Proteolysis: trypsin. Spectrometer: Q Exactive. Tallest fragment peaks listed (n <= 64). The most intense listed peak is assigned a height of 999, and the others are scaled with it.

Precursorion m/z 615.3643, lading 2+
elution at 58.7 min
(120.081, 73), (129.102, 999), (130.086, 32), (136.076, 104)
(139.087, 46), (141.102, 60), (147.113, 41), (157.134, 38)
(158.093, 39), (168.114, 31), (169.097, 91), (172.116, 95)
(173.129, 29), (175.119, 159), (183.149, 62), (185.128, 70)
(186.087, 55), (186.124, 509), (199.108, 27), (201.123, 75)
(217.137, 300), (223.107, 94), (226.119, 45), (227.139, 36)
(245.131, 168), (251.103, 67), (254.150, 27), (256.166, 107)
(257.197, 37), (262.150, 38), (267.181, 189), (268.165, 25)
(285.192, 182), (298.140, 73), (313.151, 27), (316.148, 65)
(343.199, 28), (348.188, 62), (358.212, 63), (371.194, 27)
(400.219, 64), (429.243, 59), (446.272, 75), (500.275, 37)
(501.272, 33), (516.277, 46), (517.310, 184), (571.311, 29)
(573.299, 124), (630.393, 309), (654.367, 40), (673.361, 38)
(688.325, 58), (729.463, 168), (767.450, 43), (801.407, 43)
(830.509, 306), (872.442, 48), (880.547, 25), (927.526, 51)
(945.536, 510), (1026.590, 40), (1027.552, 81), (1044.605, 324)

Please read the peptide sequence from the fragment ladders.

With m/z 615.3643 and charge 2+, the precursor has a neutral mass of 1228.714 Da.

y series from the C-terminal end, starting value H2O + H+ (19.018):
y1 175.119: +156.101 = R
y2 262.150: +87.031 = S
y4 446.272: +184.122 = possibly A + L/I
y5 517.310: +71.038 = A
y6 630.393: +113.083 = L/I
y7 729.463: +99.070 = V
y8 830.509: +101.046 = T
y9 945.536: +115.027 = D
y10 1044.605: +99.069 = V
Remaining mass between the last y ion and MH+: 185.12 = possibly G + K

We read the b series from the N-terminus, starting from a proton (1.007):
b2 186.124: +185.117 = possibly G + K
b3 285.192: +99.068 = V
b4 400.219: +115.027 = D
b5 501.272: +101.053 = T

Together the steps give [185.117 Da]VDTVLA[184.122 Da]SR, with each open stretch written as its mass. L is written for L/I.

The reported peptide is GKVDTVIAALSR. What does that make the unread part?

GK weighs 185.116, for the gap of 185.117.
AL weighs 184.121, for the gap of 184.122.
Total: 1228.714 Da calculated, 1228.714 Da from the precursor.

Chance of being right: 99%
Peak annotations: 157.134 int(IA-CO), 158.093 y1-NH3, 168.114 b2-H2O, 169.097 b2-NH3, 173.129 int(TV-CO), 175.119 y1, 185.128 int(IA), 186.124 b2, 201.123 int(TV), 256.166 int(IAA), 257.197 a3, 262.150 y2, 267.181 b3-H2O, 268.165 b3-NH3, 285.192 b3, 298.140 int(VDT-H2O), 316.148 int(VDT), 343.199 int(KVD), 358.212 y3-NH3, 400.219 b4, 429.243 y4-NH3, 446.272 y4, 501.272 b5, 517.310 y5, 630.393 y6, 729.463 y7, 830.509 y8, 927.526 y9-H2O, 945.536 y9, 1026.590 y10-H2O, 1044.605 y10